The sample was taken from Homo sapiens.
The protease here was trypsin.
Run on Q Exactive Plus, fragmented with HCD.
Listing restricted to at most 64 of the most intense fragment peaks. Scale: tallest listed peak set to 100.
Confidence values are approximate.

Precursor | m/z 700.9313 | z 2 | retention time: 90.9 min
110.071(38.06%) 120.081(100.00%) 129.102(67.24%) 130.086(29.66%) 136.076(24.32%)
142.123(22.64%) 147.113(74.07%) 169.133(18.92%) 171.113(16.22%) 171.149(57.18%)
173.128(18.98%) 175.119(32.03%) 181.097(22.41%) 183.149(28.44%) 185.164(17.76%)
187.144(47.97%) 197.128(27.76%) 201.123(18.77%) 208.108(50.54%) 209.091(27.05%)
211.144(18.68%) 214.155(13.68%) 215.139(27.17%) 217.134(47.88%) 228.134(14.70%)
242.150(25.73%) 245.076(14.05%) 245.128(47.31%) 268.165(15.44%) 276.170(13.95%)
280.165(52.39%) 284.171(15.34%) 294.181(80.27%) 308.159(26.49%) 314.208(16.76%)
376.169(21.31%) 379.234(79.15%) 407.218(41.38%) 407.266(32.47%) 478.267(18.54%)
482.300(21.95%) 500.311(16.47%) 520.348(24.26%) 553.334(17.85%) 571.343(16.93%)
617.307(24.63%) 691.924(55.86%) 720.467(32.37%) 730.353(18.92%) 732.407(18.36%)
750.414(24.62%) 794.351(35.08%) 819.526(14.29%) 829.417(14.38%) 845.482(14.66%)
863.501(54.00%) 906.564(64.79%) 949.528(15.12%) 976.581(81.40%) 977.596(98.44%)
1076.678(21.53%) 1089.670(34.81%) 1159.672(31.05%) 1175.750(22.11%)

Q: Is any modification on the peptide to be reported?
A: None.

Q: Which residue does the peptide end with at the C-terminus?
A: K (lysine).

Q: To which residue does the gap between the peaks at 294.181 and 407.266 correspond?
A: Between the peaks lies a gap of 113.085, matching leucine or isoleucine (L/I), for which the residue mass is 113.084.

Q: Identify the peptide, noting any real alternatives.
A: QPVVASVSLLIFK
Assignment confidence: very strong, 99%

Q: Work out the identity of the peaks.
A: 120.08 -> imm. F, 129.10 -> y1-H2O, 130.09 -> y1-NH3, 147.11 -> y1, 169.13 -> int. PV-CO, 171.11 -> int. VA, 173.13 -> int. SL-CO, 197.13 -> int. PV, 201.12 -> int. SL, 208.11 -> b2-H2O, 209.09 -> b2-NH3, 276.17 -> y2-H2O, 294.18 -> y2, 308.16 -> b3-NH3, 314.21 -> int. SLL, 407.27 -> y3, 478.27 -> b5-NH3, 520.35 -> y4, 553.33 -> int. PVVASV, 691.92 -> precursor-H2O²⁺, 720.47 -> y6, 750.41 -> b8-H2O, 819.53 -> y7, 863.50 -> b9-H2O, 906.56 -> y8, 976.58 -> b10-H2O, 977.60 -> y9, 1076.68 -> y10, 1089.67 -> b11-H2O, 1175.75 -> y11

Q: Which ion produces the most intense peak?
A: The peak at m/z 120.081 is the ion imm. F, which here means the immonium ion of phenylalanine.

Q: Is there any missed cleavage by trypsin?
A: Missed sites: 0.

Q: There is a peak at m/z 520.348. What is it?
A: The signal at m/z 520.348 is annotated y4: the last 4 residues (LIFK), charge 1+.

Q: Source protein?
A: Enoyl-[acyl-carrier-protein] reductase, mitochondrial (MECR, Q9BV79), residues 291 to 303.